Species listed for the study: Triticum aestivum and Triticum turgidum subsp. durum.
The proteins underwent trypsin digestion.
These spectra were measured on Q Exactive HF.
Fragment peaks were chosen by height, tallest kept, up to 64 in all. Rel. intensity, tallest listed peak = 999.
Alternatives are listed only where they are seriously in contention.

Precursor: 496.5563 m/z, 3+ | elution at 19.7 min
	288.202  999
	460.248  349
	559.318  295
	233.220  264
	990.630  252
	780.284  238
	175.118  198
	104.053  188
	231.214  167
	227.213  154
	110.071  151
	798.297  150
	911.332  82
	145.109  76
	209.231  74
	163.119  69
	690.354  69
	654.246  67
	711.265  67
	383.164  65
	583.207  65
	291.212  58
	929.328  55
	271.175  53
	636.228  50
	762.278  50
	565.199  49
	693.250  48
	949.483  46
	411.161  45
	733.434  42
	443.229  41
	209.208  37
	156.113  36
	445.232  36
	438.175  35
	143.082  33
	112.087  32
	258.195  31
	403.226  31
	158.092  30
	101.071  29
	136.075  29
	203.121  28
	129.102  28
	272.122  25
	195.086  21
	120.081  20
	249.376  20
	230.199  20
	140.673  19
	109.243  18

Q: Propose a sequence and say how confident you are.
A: TDGHGDAGSMVGDIR
Posterior probability: 99%

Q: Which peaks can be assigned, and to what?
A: 104.053: M immonium; 110.071: H immonium; 112.087: R-NH3 immonium; 158.092: y1-NH3; 175.118: y1; 195.086: int GH; 271.175: y2-NH3; 272.122: int VGD; 288.202: y2; 383.164: a4; 403.226: y3; 411.161: b4; 460.248: y4; 559.318: y5; 565.199: b6-H2O; 583.207: b6; 636.228: b7-H2O; 654.246: b7; 690.354: y6; 693.250: b8-H2O; 711.265: b8; 780.284: b9-H2O; 798.297: b9; 911.332: b10-H2O; 929.328: b10